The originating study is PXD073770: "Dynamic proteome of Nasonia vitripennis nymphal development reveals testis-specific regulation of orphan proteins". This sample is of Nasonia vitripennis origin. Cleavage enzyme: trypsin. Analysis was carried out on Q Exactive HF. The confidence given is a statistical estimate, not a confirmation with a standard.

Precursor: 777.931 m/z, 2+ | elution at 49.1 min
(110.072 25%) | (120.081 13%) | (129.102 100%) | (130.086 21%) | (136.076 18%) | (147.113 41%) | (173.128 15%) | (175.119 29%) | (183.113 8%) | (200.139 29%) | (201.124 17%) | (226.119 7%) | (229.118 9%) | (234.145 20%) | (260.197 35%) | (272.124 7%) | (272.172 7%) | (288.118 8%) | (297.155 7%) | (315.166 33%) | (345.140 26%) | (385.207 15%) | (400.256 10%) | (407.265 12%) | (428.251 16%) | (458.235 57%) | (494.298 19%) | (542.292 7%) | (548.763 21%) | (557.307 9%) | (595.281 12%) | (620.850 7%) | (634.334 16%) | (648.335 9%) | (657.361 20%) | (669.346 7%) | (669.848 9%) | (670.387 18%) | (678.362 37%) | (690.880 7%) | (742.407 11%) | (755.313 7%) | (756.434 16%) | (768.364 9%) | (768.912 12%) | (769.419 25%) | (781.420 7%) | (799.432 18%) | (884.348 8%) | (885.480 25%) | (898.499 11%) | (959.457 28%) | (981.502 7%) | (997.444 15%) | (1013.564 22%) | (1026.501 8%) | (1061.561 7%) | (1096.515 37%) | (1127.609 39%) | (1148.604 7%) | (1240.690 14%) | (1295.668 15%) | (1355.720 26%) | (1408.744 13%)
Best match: AKDINKEVYSFLK [99%]
Mods: none
Chemical formula: C72H115N17O21
Backbone bonds with an ion: 12 of 12
Source protein: Aconitate hydratase, mitochondrial (A0A7M7IW42)
Stretches of unproven order: none
Annotated peaks: F immonium (120.081); y(1)-H2O+ (129.102); y(1)-NH3+ (130.086); Y immonium (136.076); y(1)+ (147.113); b(2)-NH3+ (183.113); b(2)+ (200.139); internal DI-CO (201.124); internal DI (229.118); y(2)+ (260.197); b(3)-H2O+ (297.155); b(3)+ (315.166); a(4)+ (400.256); y(3)+ (407.265); b(4)+ (428.251); y(4)+ (494.298); b(5)+ (542.292); y(10)++ (620.850); b(11)++ (648.335); y(5)+ (657.361); y(11)-NH3++ (669.848); b(6)+ (670.387); y(11)++ (678.362); y(12)++ (742.407); y(6)+ (756.434); parent-NH3++ (769.419); b(7)-H2O+ (781.420); b(7)+ (799.432); y(7)+ (885.480); b(8)+ (898.499); y(8)+ (1013.564); b(9)+ (1061.561); y(9)+ (1127.609); b(10)+ (1148.604); y(10)+ (1240.690); b(11)+ (1295.668); y(11)+ (1355.720); b(12)+ (1408.744)